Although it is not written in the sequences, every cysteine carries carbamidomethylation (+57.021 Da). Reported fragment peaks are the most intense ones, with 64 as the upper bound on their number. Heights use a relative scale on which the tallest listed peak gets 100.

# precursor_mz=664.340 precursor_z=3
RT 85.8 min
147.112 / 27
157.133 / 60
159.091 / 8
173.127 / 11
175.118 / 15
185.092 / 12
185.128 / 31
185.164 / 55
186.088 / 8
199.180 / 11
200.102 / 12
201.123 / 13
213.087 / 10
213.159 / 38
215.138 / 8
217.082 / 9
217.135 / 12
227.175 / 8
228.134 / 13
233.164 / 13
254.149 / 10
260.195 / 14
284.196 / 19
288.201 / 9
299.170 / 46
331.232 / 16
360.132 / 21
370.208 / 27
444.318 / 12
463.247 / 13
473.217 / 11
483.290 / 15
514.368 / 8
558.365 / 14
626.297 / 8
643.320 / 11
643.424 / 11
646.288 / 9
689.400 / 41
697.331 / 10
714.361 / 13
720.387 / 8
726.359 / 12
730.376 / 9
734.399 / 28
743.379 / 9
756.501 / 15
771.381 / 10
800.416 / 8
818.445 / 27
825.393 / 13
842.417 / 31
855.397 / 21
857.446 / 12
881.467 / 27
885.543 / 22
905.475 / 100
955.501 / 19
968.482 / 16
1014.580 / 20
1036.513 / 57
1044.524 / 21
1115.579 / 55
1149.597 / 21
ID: ALNALCAQLMSEMNLAIK
Confidence: 99%
Molecular formula: C84H147N23O26S3
Monoisotopic mass: 1990.0050 Da
Intensity explained: 53%
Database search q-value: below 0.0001
Organism: Nasonia vitripennis
Precursor neutral mass: 1989.998 Da
Annotation:
| m/z | ion |
|---|---|
| 147.112 | y1 |
| 157.133 | a2 |
| 185.128 | b2 |
| 186.088 | internal NA |
| 200.102 | internal AQ |
| 217.082 | internal SE |
| 228.134 | internal LN |
| 260.195 | y2 |
| 299.170 | b3 |
| 331.232 | y3 |
| 360.132 | internal CAQ |
| 370.208 | b4 |
| 444.318 | y4 |
| 473.217 | internal LCAQ |
| 483.290 | b5 |
| 626.297 | b6-NH3 |
| 643.320 | b6 |
| 689.400 | y6 |
| 697.331 | b7-NH3 |
| 714.361 | b7 |
| 818.445 | y7 |
| 825.393 | b8-NH3 |
| 842.417 | b8 |
| 905.475 | y8 |
| 955.501 | b9 |
| 1036.513 | y9 |
| 1149.597 | y10 |

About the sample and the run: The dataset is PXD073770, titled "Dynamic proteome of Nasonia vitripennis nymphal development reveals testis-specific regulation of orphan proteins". Sample: Nasonia vitripennis. Protease used: trypsin. The peptides were measured on Q Exactive HF.